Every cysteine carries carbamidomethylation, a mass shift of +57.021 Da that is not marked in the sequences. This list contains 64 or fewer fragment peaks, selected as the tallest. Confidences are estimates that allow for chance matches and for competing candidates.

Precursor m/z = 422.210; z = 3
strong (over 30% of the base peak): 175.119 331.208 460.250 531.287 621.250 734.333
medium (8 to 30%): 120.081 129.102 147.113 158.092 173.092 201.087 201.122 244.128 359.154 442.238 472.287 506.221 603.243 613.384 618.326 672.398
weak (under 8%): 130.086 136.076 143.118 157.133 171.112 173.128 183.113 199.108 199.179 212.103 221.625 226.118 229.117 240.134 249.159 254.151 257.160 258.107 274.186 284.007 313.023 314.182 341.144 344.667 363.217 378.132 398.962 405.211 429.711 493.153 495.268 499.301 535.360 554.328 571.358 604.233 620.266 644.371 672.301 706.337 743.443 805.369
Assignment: KDN(deam)FDIAEGVR
Probability correct: 99%
Modifications: deamidation on N3
Formula: C54H85N15O20
Bond coverage: 9 of 10
Protein: 2'-5'-oligoadenylate synthase 2 (OAS2, P29728)
Organism: Homo sapiens
Measured neutral mass: 1263.608 Da
Order not shown by the fragments: K1-D2
Fragment assignments: imm. F = 120.081, y_1-NH3 = 158.092, int AE-CO = 173.092, y_1 = 175.119, int AE = 201.087, int DI-CO = 201.122, y_4-H2O++ = 221.625, b_2-H2O = 226.118, int DI = 229.117, b_2 = 244.128, y_2-NH3 = 257.160, int AEG = 258.107, y_2 = 274.186, y_3-NH3 = 314.182, y_3 = 331.208, b_3-H2O = 341.144, b_3 = 359.154, y_4-H2O = 442.238, y_4 = 460.250, int DN(deam)FD = 493.153, b_4 = 506.221, y_5 = 531.287, b_5-H2O = 603.243, b_5 = 621.250, y_6 = 644.371, a_6 = 706.337, b_6 = 734.333, b_7 = 805.369

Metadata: This one is from Homo sapiens. Enzyme used for proteolysis: trypsin. MS2 fragmentation method: HCD.